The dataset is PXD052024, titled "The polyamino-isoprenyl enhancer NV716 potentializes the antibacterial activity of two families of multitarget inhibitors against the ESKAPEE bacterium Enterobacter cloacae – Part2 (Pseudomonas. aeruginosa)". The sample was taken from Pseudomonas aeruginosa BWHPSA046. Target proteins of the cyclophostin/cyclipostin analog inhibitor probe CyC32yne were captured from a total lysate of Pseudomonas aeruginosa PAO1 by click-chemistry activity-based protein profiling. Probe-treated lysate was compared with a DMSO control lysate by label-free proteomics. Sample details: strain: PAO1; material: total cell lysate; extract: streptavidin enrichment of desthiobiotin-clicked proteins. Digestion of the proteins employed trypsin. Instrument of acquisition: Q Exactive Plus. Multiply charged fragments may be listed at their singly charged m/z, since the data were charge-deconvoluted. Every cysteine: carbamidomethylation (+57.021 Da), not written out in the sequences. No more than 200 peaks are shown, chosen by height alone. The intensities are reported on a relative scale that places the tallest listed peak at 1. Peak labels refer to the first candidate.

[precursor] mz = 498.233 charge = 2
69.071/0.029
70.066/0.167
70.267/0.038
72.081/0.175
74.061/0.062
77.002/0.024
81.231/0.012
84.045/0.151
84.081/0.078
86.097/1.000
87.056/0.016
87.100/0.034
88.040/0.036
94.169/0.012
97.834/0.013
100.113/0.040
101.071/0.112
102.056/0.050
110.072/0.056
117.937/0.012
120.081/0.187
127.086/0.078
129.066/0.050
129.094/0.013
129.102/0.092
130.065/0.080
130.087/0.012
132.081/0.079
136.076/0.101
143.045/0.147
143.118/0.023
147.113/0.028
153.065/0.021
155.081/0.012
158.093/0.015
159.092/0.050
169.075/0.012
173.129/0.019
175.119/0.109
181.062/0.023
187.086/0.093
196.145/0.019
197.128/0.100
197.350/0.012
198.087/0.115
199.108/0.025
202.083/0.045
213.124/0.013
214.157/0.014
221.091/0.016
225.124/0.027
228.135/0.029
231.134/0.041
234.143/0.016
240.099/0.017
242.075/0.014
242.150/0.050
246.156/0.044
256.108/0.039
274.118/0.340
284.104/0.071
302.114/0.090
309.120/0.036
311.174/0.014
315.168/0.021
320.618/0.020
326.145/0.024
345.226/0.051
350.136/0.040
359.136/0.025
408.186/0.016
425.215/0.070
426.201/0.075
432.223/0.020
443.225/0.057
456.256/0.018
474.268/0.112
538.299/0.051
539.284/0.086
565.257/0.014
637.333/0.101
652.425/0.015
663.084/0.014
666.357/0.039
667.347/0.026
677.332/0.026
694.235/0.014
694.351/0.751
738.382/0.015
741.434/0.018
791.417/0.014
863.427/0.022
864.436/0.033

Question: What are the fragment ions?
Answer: {"175.119": "y1 +R", "246.156": "y2 +A", "345.226": "y3 +V", "474.268": "y4 +E", "637.333": "y5 +Y", "694.351": "y6 +G", "302.114": "b2 +DW", "359.136": "b3 +G", "158.093": "y1-NH3", "456.256": "y4-H2O", "677.332": "y6-NH3", "284.104": "b2-H2O", "88.040": "a1", "274.118": "a2", "350.136": "int(GYE)", "72.081": "immonium V", "84.045": "immonium E-H2O", "102.056": "immonium E", "136.076": "immonium Y", "159.092": "immonium W"}

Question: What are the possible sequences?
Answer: DWGYEVAR 99%

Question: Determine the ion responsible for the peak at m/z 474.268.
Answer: m/z 474.268 represents y4, namely the last 4 residues (EVAR), charge 1+.

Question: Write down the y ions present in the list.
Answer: y1, y2, y3, y4, y5 and y6.

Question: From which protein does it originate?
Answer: Isocitrate dehydrogenase [NADP] (icd, Q02NB5), residues 245 to 252.

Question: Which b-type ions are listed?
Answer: b2 and b3.